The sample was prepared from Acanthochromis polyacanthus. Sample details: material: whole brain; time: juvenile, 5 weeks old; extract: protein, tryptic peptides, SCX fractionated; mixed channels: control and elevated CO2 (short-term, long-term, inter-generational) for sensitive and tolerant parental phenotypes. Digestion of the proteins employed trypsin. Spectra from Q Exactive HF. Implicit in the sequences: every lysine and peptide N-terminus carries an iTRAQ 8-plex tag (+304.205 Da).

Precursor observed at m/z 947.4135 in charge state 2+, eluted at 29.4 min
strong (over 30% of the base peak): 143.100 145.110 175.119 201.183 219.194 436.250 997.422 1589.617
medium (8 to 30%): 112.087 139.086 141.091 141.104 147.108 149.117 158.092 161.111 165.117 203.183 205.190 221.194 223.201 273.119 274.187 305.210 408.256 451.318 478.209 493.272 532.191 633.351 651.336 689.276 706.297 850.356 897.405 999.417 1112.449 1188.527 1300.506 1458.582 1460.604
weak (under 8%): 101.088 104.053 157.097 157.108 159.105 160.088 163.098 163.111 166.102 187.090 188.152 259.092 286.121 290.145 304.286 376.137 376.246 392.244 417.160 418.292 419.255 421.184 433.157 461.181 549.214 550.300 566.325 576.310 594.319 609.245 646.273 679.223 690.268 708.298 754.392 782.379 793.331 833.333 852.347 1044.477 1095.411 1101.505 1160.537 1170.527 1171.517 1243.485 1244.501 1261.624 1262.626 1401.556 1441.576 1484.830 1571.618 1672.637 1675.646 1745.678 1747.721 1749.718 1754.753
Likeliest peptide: MGTGMDFGSPMGMDR
Estimated confidence: firm, 99%
Not ruled out: none found
Formula: C70[13C]7H124N21[15N]O25S4; Calculated monoisotopic mass: 1892.8196 Da; Error: -3.8 ppm; Intensity explained: 50%; Bonds covered: 14 of 14; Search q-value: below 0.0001; Protein: Heterogeneous nuclear ribonucleoprotein M (A0A3Q1FUW1); Residues: 456-470; Neutral mass: 1892.812 Da; Residues the ladder does not order: none
Explained peaks:
m/z 104.053: imm. M
m/z 112.087: imm. R-NH3
m/z 157.108: y1-H2O
m/z 158.092: y1-NH3
m/z 175.119: y1
m/z 273.119: y2-NH3
m/z 286.121: int. PMG
m/z 290.145: y2
m/z 305.210: intact tag
m/z 408.256: a1
m/z 417.160: y8-NH3 2+
m/z 421.184: y3
m/z 436.250: b1
m/z 461.181: y4-NH3
m/z 478.209: y4
m/z 493.272: b2
m/z 532.191: int. PMGMD
m/z 566.325: a3
m/z 576.310: b3-H2O
m/z 594.319: b3
m/z 609.245: y5
m/z 651.336: b4
m/z 689.276: y6-NH3
m/z 706.297: y6
m/z 754.392: a5
m/z 782.379: b5
m/z 793.331: y7
m/z 833.333: y8-NH3
m/z 850.356: y8
m/z 897.405: b6
m/z 997.422: y9
m/z 1044.477: b7
m/z 1095.411: y10-NH3
m/z 1101.505: b8
m/z 1112.449: y10
m/z 1160.537: a9
m/z 1170.527: b9-H2O
m/z 1188.527: b9
m/z 1243.485: y11
m/z 1300.506: y12
m/z 1401.556: y13
m/z 1458.582: y14